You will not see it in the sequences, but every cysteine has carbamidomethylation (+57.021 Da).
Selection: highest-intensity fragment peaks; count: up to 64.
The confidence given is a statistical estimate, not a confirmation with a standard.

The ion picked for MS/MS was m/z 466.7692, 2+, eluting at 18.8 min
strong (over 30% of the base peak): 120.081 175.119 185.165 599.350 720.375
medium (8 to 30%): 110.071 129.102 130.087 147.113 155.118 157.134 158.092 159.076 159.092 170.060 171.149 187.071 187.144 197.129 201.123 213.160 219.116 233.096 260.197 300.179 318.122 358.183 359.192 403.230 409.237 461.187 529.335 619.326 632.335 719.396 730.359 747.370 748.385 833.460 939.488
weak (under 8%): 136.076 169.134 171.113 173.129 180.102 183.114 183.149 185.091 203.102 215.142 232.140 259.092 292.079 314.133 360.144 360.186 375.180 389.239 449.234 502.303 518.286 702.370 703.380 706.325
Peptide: VLTTEELK
P(correct): 0.99
Other contenders: none found
Mods: none
Monoisotopic mass: 931.5226 Da
Precursor error: +1.3 ppm
Share of listed intensity explained: 37%
Taxon: Bos taurus
Annotated peaks: 185.165 (a2) | 720.375 (y6) | 147.113 (y1) | 213.160 (b2) | 129.102 (y1-H2O) | 833.460 (y7) | 260.197 (y2) | 461.187 (int(TTEE)) | 619.326 (y5) | 130.087 (y1-NH3) | 518.286 (y4) | 389.239 (y3) | 702.370 (y6-H2O)

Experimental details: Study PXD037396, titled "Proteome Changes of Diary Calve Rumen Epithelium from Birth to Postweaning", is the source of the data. Sample from Bos taurus. Conditions of this sample: strain: Holstein; material: rumen epithelium. The protease here was trypsin. The measurements used Q Exactive HF as the mass spectrometer and HCD for fragmentation.